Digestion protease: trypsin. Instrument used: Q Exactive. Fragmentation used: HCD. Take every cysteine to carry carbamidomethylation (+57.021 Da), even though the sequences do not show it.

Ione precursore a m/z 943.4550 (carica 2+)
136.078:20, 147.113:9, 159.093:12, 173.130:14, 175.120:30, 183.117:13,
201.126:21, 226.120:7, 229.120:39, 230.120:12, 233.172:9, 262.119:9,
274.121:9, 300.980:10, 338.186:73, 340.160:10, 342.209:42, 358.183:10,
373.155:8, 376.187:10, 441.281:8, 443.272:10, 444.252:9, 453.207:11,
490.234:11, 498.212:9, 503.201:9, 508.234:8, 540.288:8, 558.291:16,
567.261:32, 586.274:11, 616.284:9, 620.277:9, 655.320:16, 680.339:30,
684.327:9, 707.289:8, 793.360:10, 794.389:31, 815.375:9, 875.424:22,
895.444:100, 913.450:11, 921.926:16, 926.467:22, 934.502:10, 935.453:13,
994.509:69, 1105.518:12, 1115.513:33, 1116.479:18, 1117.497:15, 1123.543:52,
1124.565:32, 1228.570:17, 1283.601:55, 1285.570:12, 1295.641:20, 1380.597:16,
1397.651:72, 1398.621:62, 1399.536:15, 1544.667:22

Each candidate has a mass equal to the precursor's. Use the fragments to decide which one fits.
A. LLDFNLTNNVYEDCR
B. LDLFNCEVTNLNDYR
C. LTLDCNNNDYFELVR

B
Number of matched b and y ions: 3 for A, 12 for B and 2 for C.

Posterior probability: 0.99
Assignments: Y immonium at 136.078, y(1) at 175.120, a(2) at 201.126, b(2) at 229.120, y(2) at 338.186, b(3) at 342.209, int(DLF) at 376.187, y(3) at 453.207, int(DLFN) at 490.234, y(4) at 567.261, y(5) at 680.339, y(6) at 794.389, y(7) at 895.444, y(8) at 994.509, y(9)-18 at 1105.518, y(9) at 1123.543, y(10) at 1283.601, y(11)-17 at 1380.597, y(11) at 1397.651, y(12) at 1544.667